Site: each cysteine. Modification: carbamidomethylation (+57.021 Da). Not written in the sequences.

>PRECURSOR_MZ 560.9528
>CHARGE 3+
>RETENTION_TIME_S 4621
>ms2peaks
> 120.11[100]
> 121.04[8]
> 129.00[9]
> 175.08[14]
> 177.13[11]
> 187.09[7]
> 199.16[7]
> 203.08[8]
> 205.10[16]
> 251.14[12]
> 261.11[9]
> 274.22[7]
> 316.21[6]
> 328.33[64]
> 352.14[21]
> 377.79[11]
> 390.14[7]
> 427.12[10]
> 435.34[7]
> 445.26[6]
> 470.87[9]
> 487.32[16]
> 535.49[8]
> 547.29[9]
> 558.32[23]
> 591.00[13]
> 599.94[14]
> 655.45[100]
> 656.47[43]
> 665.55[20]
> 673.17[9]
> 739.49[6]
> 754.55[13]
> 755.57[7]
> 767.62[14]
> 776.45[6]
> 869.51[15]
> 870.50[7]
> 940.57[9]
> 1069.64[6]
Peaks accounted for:
ion	m/z
y1 +R	175.08
y4 +ALK	487.32
y5 +A	558.32
y6 +P	655.45
y6++	328.33
y7 +V	754.55
y7++	377.79
y8 +D	869.51
y8++	435.34
y9 +A	940.57
y9++	470.87
y10 +E	1069.64
y10++	535.49
y11++ +E	599.94
y12++ +M	665.55
y14++ +GF	767.62
b2 +FG	205.10
b3 +F	352.14
y11-H2O++	591.00
b2-H2O	187.09
a2	177.13
F immonium	120.11
y6 13C	656.47
y7 13C	755.57
y8 13C	870.50
Sequence: FGFMEEADVPAALKR
Confidence in the match: 0.99
Formula: C76H117N19O22S
Mass error: +1.5 ppm
Share of listed intensity explained: 83%
Backbone bonds with an ion: 12 of 14
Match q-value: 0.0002

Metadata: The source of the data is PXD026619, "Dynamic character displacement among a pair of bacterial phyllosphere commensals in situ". The study's record names Rhizobium sp. Leaf68 and Sphingomonas sp. Leaf257. Enzyme: trypsin. Which instrument and fragmentation? Orbitrap Fusion and HCD. Fragment tolerance: 0.5 m/z.